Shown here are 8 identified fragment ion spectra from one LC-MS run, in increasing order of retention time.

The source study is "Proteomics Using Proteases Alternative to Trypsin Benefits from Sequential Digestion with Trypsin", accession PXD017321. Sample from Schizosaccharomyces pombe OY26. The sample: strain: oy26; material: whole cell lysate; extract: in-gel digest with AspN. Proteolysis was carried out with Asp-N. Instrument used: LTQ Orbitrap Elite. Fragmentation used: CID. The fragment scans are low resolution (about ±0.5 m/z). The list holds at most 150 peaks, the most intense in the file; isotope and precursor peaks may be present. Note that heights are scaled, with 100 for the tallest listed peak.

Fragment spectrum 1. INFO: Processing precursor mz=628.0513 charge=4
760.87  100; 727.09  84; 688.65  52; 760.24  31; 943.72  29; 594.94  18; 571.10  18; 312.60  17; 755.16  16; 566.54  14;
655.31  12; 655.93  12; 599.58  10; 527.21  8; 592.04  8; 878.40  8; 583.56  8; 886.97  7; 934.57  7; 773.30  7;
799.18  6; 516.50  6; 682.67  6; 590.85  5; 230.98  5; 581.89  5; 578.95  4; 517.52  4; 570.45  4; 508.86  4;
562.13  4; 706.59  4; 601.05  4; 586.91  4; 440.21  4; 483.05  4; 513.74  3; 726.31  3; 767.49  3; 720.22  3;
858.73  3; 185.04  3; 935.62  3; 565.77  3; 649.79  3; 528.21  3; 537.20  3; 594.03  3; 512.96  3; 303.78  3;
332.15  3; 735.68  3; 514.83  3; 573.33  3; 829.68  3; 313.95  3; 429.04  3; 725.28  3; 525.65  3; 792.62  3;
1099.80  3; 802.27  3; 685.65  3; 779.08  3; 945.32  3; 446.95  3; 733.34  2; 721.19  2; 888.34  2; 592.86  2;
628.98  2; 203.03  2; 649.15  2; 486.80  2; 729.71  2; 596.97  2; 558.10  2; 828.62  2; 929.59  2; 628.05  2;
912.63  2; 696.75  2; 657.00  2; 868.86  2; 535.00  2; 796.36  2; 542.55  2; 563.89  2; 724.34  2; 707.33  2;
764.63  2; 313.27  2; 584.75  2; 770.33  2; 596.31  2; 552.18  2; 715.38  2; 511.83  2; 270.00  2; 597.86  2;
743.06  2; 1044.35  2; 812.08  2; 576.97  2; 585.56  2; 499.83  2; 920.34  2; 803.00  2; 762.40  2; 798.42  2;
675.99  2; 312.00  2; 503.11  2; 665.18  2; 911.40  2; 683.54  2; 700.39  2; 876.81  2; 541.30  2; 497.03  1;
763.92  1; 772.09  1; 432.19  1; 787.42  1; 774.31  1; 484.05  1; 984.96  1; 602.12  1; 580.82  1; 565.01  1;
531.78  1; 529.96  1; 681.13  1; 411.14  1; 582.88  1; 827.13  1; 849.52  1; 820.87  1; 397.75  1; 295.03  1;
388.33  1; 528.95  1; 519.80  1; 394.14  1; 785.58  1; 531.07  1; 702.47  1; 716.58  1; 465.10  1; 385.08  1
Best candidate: DDTDVETMRHERTEGIPSKHR
Confidence in the match: 0.99
PTMs: none
Formula: C101H165N35O38S
Order taken from the database: V5-H10, E11-I16, K19-R21
Peak assignments:
- y3, 440.21
- y4, 527.21
- y5^2, 312.60
- y11^2, 655.31
- y17^3, 688.65
- y18^3, 727.09
- y19^3, 760.87
- b2, 230.98
- b3, 332.15
- b16^2, 943.72
- a2, 203.03

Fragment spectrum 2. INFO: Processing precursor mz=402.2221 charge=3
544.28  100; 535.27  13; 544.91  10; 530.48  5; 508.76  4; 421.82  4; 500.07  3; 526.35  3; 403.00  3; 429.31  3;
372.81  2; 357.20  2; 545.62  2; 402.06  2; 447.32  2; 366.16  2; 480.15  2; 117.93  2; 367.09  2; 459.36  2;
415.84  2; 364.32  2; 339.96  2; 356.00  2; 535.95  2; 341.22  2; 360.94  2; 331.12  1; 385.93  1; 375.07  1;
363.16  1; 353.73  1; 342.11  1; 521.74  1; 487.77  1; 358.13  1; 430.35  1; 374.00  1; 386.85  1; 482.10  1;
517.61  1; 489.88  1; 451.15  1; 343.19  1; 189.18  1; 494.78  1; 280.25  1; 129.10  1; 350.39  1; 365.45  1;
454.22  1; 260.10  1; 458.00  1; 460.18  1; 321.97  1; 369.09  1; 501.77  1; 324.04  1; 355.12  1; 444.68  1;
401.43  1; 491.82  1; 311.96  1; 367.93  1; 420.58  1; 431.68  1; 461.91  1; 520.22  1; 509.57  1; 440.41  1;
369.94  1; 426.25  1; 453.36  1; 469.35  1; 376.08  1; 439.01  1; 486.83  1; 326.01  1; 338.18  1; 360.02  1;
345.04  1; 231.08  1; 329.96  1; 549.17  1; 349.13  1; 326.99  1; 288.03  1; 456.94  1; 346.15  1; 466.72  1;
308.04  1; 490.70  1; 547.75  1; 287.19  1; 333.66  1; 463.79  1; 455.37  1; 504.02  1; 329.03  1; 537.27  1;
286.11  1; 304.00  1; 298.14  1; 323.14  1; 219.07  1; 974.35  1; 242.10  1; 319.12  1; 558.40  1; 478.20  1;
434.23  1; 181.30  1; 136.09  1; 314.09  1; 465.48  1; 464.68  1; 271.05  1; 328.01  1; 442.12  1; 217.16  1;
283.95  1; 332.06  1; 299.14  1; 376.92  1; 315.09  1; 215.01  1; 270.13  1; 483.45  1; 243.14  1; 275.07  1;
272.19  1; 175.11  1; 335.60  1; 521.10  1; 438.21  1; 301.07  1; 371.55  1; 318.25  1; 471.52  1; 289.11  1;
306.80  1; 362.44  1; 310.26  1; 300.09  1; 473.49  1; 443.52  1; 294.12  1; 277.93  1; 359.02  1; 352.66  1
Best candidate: DDKIRTISSAV
Confidence in the match: 0.99
PTMs: none
Formula: C50H89N15O19
Order taken from the database: D2-I7
Peak assignments:
- y10^2, 545.62
- b7^2, 421.82
- b9^2, 508.76
- b10^2, 544.28
- b10-18^2, 535.27

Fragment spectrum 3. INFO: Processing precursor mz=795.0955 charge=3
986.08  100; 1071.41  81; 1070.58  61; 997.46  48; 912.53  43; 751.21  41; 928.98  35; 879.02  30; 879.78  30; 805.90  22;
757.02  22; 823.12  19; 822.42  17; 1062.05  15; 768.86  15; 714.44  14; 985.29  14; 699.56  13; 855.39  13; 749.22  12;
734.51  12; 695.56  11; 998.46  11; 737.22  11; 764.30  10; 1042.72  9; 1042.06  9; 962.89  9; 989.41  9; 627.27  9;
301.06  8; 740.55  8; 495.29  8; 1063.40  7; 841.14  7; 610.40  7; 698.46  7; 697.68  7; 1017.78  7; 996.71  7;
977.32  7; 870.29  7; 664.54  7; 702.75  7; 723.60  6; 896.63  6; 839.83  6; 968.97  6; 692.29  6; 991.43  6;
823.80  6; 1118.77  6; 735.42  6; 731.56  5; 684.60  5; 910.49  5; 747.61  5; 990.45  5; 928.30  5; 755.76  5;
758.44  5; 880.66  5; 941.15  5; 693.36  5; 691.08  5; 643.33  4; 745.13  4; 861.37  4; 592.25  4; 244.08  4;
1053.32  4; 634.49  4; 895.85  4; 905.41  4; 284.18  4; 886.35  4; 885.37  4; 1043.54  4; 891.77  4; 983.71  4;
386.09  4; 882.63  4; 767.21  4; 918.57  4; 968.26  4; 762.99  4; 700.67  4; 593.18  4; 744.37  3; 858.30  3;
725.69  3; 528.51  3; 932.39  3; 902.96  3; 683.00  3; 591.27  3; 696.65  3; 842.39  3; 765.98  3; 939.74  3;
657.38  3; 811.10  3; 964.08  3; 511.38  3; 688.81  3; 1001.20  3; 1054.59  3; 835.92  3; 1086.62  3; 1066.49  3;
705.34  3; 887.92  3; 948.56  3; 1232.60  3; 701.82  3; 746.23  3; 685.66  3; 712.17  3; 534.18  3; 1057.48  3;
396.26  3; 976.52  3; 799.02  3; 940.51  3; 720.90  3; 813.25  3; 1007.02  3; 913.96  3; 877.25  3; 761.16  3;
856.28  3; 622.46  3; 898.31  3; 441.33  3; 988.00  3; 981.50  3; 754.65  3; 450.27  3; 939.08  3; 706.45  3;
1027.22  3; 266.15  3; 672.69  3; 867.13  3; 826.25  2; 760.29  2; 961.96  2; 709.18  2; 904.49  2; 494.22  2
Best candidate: DQGLNVIVGVRKDGASWKQAIE
Confidence in the match: 0.99
PTMs: none
Formula: C104H171N31O33
Order taken from the database: L4-N5, I7-R11, K12-D13, W17-K18, Q19-E22
Peak assignments:
- y7, 861.37
- y8, 932.39
- y9, 989.41
- y11, 1232.60
- y16^2, 879.02
- y17^2, 928.98
- y19^2, 1042.06
- y20^2, 1070.58
- y20^3, 714.44
- y21^3, 757.02
- b2, 244.08
- b3, 301.06
- b6, 627.27
- b16^2, 805.90
- b18^2, 962.89
- y15^2 or b8-17, 822.42
- y9 iso1, 990.45

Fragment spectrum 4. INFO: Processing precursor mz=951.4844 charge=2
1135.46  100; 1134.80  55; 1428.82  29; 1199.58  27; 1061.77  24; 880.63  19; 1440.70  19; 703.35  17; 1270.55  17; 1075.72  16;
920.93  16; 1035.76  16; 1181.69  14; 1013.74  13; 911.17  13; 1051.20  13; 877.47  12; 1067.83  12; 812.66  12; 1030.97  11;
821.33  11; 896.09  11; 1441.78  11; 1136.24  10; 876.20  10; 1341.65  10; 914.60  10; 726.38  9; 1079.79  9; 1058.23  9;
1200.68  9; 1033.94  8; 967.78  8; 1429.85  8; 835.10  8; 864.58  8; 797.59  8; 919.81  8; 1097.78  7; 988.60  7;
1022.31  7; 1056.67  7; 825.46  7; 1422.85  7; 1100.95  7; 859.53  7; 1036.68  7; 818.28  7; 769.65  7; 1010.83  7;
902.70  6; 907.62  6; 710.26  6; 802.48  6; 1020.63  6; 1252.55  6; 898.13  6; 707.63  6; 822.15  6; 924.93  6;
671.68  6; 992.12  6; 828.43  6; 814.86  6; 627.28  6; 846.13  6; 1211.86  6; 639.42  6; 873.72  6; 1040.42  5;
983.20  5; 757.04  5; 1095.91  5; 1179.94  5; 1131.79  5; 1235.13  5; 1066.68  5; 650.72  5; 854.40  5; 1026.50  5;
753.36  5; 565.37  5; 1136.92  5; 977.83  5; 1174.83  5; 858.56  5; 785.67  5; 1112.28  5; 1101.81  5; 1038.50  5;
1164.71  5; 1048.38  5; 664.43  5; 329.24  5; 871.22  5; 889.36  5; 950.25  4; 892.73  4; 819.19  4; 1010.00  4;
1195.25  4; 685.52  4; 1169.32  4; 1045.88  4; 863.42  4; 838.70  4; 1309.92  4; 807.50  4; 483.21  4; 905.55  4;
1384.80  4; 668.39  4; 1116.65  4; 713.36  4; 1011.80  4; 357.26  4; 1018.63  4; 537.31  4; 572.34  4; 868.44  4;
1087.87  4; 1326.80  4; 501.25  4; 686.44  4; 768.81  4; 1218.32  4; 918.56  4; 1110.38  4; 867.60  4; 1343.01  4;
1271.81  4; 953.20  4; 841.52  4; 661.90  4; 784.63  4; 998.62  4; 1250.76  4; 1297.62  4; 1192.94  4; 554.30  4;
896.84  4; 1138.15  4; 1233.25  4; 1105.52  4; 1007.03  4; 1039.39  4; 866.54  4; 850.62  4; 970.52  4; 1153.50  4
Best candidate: (+42.01)-SSSAVSPKQWVAGLNSEL
Confidence in the match: 0.99
PTMs: acetylation on the N-terminus
Formula: C83H132N22O29
Order taken from the database: S1-V5, P7-K8, Q9-W10, G13-L14, N15-L18
Peak assignments:
- y7, 703.35
- y8, 802.48
- y10, 1116.65
- y12, 1341.65
- y13, 1428.82
- b11, 1199.58
- b12, 1270.55
- b14, 1440.70
- y9-18, 970.52
- b11 iso1, 1200.68
- y13 iso1, 1429.85
- b14 iso1, 1441.78

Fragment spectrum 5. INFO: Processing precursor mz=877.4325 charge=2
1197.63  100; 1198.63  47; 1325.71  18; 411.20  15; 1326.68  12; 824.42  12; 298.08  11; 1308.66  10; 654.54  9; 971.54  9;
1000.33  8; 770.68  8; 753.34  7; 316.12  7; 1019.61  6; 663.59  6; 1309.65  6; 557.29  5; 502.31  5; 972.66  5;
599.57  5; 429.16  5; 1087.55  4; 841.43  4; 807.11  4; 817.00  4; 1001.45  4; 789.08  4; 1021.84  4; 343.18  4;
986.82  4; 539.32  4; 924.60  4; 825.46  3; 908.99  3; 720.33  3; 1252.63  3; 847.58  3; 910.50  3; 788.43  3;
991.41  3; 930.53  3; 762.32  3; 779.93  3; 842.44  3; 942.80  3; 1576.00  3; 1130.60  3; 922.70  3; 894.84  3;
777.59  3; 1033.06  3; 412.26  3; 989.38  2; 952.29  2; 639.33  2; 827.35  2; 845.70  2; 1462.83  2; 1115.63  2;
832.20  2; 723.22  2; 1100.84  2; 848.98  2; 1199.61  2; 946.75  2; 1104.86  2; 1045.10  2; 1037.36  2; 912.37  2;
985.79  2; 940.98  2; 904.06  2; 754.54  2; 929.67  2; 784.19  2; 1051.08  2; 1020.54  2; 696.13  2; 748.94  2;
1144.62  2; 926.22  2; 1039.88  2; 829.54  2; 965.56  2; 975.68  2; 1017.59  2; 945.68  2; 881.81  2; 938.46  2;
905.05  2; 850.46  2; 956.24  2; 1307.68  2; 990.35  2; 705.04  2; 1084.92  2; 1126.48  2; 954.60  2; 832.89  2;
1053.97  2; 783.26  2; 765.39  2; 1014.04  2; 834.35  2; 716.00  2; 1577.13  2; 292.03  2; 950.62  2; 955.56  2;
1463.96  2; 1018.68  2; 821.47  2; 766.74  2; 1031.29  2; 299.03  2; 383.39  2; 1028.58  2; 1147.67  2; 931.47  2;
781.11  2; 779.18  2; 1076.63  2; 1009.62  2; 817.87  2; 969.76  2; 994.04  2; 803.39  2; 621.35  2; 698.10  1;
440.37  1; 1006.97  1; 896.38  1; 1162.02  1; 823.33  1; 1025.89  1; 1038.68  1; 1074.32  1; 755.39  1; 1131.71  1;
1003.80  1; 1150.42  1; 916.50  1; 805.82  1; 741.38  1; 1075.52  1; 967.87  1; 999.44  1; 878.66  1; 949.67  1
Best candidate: DVTIQPEFANHPLLC(+57.02)
Confidence in the match: 0.99
PTMs: carbamidomethylation on C15
Formula: C78H120N20O24S
Order taken from the database: D1-T3, P6-E7, P12-L13, L14-C15
Peak assignments:
- y4, 502.31
- y5, 639.33
- y6, 753.34
- y7, 824.42
- y8, 971.54
- y10, 1197.63
- y11, 1325.71
- b3, 316.12
- b4, 429.16
- b5, 557.29
- b8, 930.53
- b10, 1115.63
- b11, 1252.63
- b13, 1462.83
- y11-17, 1308.66
- b3-18, 298.08
- b4-18, 411.20
- b5-18, 539.32
- b8-18, 912.37
- a10, 1087.55
- y11-18^2 or b6, 654.54
- y7 iso1, 825.46
- b8 iso1, 931.47
- y8 iso1, 972.66
- y10 iso1, 1198.63
- y11-17 iso1, 1309.65
- y11 iso1, 1326.68
- b13 iso1, 1463.96

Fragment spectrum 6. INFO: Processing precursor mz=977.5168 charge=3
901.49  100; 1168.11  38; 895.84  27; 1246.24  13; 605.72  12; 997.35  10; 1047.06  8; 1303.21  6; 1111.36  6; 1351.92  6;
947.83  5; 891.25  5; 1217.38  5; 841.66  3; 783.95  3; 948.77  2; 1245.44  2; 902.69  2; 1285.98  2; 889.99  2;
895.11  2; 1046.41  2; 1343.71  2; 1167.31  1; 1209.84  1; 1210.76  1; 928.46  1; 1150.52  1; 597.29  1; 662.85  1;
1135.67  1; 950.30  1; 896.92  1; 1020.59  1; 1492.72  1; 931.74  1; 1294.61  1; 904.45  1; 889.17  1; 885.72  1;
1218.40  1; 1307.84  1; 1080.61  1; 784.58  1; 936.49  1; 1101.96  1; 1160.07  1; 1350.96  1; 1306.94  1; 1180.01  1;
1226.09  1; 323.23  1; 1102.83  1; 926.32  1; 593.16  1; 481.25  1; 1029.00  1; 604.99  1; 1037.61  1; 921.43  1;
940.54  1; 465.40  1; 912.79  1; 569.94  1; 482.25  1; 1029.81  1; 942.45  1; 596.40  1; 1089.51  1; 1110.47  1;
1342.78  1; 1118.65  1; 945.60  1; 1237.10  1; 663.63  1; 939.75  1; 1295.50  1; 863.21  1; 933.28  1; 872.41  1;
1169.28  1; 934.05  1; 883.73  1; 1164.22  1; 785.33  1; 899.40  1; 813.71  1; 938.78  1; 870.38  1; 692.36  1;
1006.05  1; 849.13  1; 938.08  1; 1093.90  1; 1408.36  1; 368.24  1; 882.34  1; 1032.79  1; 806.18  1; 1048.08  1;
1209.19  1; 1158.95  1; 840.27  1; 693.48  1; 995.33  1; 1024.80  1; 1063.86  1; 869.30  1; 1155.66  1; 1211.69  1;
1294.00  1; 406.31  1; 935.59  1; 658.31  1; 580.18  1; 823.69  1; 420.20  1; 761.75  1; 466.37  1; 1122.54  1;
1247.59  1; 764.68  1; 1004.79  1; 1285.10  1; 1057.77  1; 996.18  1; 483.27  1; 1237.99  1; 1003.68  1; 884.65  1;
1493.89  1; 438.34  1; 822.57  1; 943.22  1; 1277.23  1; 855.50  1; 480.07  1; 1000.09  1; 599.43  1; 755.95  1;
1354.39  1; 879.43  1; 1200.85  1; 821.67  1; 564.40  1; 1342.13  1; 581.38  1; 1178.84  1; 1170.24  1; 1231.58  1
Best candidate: DNPNGVNQVVIVDLEDPSNVLRRPISA
Confidence in the match: 0.90
PTMs: none
Formula: C125H208N38O43
Order taken from the database: D1-N4, N7-Q8, V10-I11, L14-D16, P17-A27
Peak assignments:
- y11^2, 605.72
- y14^2, 783.95
- y15^2, 841.66
- y16^2, 891.25
- y18^2, 997.35
- y19^2, 1047.06
- y21^2, 1168.11
- y22^2, 1217.38
- y23^2, 1245.44

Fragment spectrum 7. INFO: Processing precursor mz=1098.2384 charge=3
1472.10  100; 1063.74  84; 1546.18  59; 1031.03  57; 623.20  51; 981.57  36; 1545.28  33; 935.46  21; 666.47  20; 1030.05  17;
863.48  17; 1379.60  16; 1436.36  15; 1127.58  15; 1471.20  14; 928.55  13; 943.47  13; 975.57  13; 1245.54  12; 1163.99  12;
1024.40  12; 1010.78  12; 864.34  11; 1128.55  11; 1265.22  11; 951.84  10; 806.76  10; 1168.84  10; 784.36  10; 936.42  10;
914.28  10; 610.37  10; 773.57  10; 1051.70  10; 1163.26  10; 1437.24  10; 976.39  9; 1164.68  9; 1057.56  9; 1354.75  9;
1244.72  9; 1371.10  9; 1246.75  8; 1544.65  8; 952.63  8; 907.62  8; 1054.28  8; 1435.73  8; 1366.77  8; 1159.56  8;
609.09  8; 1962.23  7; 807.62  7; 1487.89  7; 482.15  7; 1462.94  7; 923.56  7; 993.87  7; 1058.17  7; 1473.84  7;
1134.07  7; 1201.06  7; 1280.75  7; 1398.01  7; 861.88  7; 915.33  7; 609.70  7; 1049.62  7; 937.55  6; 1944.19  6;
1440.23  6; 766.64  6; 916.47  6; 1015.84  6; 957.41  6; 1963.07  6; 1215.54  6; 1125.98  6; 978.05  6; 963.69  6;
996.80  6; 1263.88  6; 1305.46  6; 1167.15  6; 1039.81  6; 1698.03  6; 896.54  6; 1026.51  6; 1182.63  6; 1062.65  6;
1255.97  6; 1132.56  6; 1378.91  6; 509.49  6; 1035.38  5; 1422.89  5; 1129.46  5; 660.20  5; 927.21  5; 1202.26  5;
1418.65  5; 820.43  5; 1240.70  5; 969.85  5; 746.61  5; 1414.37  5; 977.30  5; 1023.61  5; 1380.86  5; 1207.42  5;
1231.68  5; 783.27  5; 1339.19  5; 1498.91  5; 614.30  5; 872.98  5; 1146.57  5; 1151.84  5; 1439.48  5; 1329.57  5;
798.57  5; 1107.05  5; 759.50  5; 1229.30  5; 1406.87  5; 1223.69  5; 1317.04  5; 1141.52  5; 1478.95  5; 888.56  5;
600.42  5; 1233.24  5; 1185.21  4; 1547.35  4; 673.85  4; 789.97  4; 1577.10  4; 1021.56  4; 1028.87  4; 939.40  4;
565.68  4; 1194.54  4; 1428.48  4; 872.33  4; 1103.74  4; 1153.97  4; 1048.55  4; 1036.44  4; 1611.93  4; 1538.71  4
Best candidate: DSRIKGYDPVISPALIQSELAASDETLAFVS
Confidence in the match: 0.99
PTMs: none
Formula: C146H234N36O50
Order taken from the database: D1-S2, R3-K5, G6-Y7, P9-I11, P13-L15, I16-E19, L20-A21, S23-T26, L27-A28, V30-S31
Peak assignments:
- y12, 1223.69
- y29^2, 1546.18
- y29^3, 1031.03
- b5, 600.42
- b7, 820.43
- b8, 935.46
- b11, 1244.72
- b11^2, 623.20
- b12^2, 666.47
- b15^2, 806.76
- b21^2, 1127.58
- b22^2, 1163.26
- b26^2, 1379.60
- b28^2, 1471.20
- b28^3, 981.57
- b29^2, 1545.28
- b16^2 or y8-18, 863.48
- b8 iso1, 936.42

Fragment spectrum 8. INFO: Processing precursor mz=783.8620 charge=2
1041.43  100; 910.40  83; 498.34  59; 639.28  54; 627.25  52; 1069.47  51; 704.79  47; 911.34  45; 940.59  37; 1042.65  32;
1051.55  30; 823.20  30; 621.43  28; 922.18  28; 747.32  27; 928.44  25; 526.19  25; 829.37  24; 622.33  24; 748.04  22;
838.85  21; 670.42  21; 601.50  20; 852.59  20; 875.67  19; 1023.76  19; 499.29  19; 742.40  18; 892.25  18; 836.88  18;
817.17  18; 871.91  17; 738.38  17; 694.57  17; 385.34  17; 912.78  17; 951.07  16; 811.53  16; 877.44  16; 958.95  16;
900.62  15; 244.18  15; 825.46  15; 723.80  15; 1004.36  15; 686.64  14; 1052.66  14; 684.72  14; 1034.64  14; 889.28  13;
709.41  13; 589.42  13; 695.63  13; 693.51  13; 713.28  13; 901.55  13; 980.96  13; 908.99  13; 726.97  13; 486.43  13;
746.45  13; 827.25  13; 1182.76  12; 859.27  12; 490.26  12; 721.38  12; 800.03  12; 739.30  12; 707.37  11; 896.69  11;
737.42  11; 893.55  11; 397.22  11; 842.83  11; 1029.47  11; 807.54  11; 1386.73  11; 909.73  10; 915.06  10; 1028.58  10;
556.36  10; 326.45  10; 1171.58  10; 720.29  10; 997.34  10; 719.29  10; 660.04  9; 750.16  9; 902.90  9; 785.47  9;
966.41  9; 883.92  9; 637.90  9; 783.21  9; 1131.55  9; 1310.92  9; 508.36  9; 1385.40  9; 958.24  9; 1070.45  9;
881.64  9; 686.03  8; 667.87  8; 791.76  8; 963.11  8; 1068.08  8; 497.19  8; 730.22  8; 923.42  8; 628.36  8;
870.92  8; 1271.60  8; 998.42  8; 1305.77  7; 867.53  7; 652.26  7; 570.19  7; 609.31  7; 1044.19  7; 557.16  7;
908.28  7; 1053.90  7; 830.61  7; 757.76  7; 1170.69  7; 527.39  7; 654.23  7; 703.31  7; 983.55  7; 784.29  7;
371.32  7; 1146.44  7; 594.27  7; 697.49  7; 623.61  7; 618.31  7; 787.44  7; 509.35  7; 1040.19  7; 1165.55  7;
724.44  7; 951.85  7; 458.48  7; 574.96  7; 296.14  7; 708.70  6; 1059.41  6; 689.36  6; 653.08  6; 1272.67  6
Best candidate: (+42.01)-VDQLEDSVIETNY
Confidence in the match: 0.99
PTMs: acetylation on the N-terminus
Formula: C67H103N15O28
Order taken from the database: V1-L4, N12-Y13
Peak assignments:
- y2, 296.14
- y3, 397.22
- y4, 526.19
- y5, 639.28
- y6, 738.38
- y7, 825.46
- y8, 940.59
- y9, 1069.47
- b4, 498.34
- b5, 627.25
- b6, 742.40
- b7, 829.37
- b8, 928.44
- b9, 1041.43
- b10, 1170.69
- b11, 1271.60
- y6-17, 721.38
- y10-17, 1165.55
- b5-18, 609.31
- b6-18, 724.44
- b8-18, 910.40
- b4 iso1, 499.29
- b5 iso1, 628.36
- b8-18 iso1, 911.34
- y9 iso1, 1070.45
- b11 iso1, 1272.67